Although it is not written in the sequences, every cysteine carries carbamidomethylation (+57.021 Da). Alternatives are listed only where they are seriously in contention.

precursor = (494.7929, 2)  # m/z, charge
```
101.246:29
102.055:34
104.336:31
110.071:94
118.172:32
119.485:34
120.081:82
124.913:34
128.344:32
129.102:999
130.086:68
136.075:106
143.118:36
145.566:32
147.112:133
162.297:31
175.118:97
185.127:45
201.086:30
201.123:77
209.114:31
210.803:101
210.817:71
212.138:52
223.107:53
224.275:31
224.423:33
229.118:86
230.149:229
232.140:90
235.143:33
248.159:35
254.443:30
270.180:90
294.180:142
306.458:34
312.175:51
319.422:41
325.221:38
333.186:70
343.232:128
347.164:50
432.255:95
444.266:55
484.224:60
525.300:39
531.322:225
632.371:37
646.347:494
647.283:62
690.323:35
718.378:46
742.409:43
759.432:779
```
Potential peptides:
- TKIDVVASR 99%
Mods: none
Formula: C42H77N13O14
Calculated monoisotopic mass: 987.5713 Da
Precursor mass error: -0.0 ppm
Cleavages seen: 7 of 8
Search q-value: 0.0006
Source protein: Fasciclin-2-like isoform X1 (LOC116302270, A0A6P8ILU3)
Protein positions: 61-69
Observed mass: 987.571 Da
Annotation:
```
101.246:29 unassigned
102.055:34 unassigned
104.336:31 unassigned
110.071:94 unassigned
118.172:32 unassigned
119.485:34 unassigned
120.081:82 unassigned
124.913:34 unassigned
128.344:32 unassigned
129.102:999 unassigned
130.086:68 unassigned
136.075:106 unassigned
143.118:36 unassigned
145.566:32 unassigned
147.112:133 unassigned
162.297:31 unassigned
175.118:97 y1
185.127:45 unassigned
201.086:30 unassigned
201.123:77 int. ID-CO
209.114:31 unassigned
210.803:101 unassigned
210.817:71 unassigned
212.138:52 b2-H2O
223.107:53 unassigned
224.275:31 unassigned
224.423:33 unassigned
229.118:86 int. ID
230.149:229 b2
232.140:90 unassigned
235.143:33 unassigned
248.159:35 unassigned
254.443:30 unassigned
270.180:90 int. VVA
294.180:142 unassigned
306.458:34 unassigned
312.175:51 unassigned
319.422:41 unassigned
325.221:38 b3-H2O
333.186:70 y3
343.232:128 b3
347.164:50 unassigned
432.255:95 y4
444.266:55 y8^2
484.224:60 unassigned
525.300:39 unassigned
531.322:225 y5
632.371:37 unassigned
646.347:494 y6
647.283:62 unassigned
690.323:35 unassigned
718.378:46 unassigned
742.409:43 y7-NH3
759.432:779 y7
```

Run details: Species: Actinia fragacea. Experimental condition: extract: SDT buffer protein extract, trypsin digest. For digestion, trypsin was used. Instrument: Q Exactive HF.